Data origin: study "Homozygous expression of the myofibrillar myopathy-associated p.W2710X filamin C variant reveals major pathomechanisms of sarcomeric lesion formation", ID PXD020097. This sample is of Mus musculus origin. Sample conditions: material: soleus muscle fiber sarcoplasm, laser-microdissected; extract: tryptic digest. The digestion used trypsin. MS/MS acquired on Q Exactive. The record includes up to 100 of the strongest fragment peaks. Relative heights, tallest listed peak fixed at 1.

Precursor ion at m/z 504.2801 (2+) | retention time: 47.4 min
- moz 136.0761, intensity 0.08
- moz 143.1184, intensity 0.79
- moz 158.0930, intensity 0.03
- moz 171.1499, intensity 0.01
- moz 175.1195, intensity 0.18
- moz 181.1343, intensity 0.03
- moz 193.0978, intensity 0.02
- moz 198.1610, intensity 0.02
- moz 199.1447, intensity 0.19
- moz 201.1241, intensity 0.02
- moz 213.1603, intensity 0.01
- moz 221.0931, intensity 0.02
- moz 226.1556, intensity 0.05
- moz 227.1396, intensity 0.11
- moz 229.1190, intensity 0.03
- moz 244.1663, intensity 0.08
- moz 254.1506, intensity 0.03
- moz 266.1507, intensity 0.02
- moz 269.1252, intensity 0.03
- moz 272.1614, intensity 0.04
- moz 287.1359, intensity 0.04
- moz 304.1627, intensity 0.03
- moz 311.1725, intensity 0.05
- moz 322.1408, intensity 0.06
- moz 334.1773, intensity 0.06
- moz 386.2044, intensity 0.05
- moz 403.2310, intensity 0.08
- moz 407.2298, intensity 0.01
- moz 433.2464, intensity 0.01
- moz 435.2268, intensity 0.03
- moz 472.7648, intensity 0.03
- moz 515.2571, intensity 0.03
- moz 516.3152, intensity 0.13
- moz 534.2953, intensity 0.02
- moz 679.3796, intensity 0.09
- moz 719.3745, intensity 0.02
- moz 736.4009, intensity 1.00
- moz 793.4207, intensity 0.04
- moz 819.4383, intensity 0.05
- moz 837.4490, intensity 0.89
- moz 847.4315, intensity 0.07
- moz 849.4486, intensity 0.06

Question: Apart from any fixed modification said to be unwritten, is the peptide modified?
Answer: Yes; carbamidomethylation on the N-terminus.

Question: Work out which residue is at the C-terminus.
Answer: Arginine [R].

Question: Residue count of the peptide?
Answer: It contains 8 residues.

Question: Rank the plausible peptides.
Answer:
1) (cam)-ITGYIVER: good

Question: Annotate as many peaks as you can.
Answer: y6 736.4009, y7 837.4490, a1 143.1184, y1 175.1195, y4 516.3152, y5 679.3796, immonium Y 136.0761, a2 244.1663, y3 403.2310, internal GYI 334.1773, internal TGY 322.1408, y3-NH3 386.2044, b3-H2O 311.1725, y7-H2O 819.4383, b2 272.1614, y2-NH3 287.1359, y2 304.1627, internal TGYI 435.2268, internal VE 229.1190, y1-NH3 158.0930, b2-H2O 254.1506, y6-NH3 719.3745, internal GY 221.0931, internal VE-CO 201.1241, internal GY-CO 193.0978, internal IV 213.1603, internal GYIV 433.2464